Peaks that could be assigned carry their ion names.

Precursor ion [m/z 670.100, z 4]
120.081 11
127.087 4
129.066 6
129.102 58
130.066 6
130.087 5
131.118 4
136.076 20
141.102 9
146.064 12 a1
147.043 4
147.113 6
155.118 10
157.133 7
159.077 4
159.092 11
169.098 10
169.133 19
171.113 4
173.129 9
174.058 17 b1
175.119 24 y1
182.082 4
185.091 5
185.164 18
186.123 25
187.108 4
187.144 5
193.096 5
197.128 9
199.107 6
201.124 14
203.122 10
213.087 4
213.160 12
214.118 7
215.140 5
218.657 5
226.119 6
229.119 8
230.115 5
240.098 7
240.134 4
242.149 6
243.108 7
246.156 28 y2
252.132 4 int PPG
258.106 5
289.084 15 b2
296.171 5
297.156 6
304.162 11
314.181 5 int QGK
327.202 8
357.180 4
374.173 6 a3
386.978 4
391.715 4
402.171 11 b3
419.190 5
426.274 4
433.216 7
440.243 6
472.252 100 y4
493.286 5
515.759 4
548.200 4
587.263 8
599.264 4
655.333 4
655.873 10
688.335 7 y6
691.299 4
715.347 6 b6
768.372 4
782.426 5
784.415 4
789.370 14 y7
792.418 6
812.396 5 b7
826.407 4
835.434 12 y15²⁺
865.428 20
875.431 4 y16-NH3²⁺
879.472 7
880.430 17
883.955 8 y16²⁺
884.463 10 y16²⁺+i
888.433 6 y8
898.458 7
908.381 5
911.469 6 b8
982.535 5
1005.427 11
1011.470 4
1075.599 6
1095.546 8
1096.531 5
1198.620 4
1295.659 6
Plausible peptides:
* (+42.01)-MDLQGKPVPPGQRNTKVTTDPEAR (99%)
PTMs: acetylation on the N-terminus | Formula: C113H189N35O38S | Theoretical neutral mass: 2676.3653 Da | Intensity explained: 32% | Residues the ladder does not order: Q4-K6, P10-K16, T19-D20, P21-E22

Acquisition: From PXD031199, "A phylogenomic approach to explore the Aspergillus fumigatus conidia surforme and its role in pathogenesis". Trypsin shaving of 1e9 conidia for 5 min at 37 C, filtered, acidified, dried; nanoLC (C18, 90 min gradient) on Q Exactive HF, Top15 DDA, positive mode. Experimental condition: material: conidial surface peptides (trypsin shaving); medium: potato dextrose agar. Proteins were subjected to digestion with trypsin. Data acquired on Q Exactive HF.